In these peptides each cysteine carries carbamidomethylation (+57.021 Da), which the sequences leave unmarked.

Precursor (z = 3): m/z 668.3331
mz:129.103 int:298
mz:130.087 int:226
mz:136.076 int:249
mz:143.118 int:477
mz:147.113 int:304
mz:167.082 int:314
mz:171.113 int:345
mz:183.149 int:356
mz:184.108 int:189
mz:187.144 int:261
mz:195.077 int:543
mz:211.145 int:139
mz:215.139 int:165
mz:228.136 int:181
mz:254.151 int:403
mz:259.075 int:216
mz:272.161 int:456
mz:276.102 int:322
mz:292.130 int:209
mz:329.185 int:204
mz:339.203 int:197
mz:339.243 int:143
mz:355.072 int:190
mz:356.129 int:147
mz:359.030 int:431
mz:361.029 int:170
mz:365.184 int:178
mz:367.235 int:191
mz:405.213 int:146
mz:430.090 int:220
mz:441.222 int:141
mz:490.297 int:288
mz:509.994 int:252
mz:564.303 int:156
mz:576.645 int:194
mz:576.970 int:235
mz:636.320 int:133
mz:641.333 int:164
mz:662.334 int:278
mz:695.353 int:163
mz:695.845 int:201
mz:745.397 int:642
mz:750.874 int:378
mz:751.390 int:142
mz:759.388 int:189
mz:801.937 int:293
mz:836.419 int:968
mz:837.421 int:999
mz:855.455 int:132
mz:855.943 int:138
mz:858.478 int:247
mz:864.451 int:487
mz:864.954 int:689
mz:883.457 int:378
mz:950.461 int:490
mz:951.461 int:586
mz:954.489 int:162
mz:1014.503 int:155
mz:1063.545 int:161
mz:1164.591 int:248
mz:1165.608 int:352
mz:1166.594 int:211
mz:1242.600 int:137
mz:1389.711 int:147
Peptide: QM[Oxidation]PLQFDLCNHIASGKK
Conf.: high
Formula: C86H139N25O26S2
Explained intensity: 32%
Bonds covered: 7 of 16
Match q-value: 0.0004
Protein: Zinc finger CCCH domain-containing protein 7A (ZC3H7A, Q8IWR0)
Protein's organism: Homo sapiens
Precursor neutral mass: 2001.977 Da
Stretches of unproven order: Q1-M2, P3-L4, F6-D7, C9-I12, A13-K16
Peaks accounted for: y15²⁺ iso1 = 864.954; y15²⁺ = 864.451; internal IAS = 272.161; internal IAS-H2O = 254.151; y13-NH3²⁺ = 750.874; b2 = 276.102; y1 = 147.113; y1-H2O = 129.103; y5 = 490.297; precursor-H2O³⁺ = 662.334; y1-NH3 = 130.087; b2-NH3 = 259.075; internal IASG = 329.185; internal PLQ = 339.203; y13²⁺ = 759.388; y12²⁺ = 695.353; y10²⁺ = 564.303; y9 = 1014.503; y12 = 1389.711; b3-NH3 = 356.129; y15-NH3²⁺ = 855.943; y15-H2O²⁺ = 855.455

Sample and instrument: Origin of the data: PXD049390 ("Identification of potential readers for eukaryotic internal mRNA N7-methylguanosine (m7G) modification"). Species: Homo sapiens. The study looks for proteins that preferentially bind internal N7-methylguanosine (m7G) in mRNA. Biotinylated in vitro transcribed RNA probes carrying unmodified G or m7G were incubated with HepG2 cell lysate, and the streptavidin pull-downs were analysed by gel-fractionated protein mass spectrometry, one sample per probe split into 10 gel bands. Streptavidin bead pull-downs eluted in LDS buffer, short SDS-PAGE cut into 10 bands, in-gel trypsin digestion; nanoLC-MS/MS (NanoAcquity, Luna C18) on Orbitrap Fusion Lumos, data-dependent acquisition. Enzyme used for proteolysis: trypsin. MS used: Orbitrap Fusion Lumos.